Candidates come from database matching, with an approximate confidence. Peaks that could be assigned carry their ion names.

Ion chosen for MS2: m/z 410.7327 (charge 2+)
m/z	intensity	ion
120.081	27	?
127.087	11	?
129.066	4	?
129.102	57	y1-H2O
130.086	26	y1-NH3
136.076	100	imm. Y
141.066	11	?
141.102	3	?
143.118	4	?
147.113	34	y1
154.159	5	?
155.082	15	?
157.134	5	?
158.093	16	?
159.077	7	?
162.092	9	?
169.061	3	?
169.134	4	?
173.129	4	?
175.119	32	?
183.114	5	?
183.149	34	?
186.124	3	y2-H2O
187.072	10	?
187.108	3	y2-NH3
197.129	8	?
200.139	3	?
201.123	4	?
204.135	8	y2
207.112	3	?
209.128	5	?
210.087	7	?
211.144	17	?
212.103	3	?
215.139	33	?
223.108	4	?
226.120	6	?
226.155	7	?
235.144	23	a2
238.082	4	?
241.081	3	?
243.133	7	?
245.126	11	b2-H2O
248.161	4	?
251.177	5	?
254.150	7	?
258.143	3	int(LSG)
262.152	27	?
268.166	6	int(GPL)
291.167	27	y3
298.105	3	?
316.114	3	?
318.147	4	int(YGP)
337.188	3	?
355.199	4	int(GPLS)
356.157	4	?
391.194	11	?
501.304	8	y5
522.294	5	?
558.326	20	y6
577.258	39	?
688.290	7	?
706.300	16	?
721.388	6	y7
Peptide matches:
1. VYGPLSGK	confident, 99%
Mods: none
Calculated monoisotopic mass: 819.4491 Da
Matched intensity: 43%
From protein: Ribonuclease 3 (rnc, Q73NX5)
Protein positions: 214-221
Taxon: Treponema denticola
Measured neutral mass: 819.451 Da
Residues whose order the peaks leave open: P4-L5

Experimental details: Source species: Treponema denticola ATCC 35405. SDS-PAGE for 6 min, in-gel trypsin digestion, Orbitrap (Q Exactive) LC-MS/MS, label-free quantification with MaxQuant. Conditions of this sample: strain: ATCC 35405. The proteins underwent trypsin digestion. Acquisition details: instrument Q Exactive, fragmentation HCD.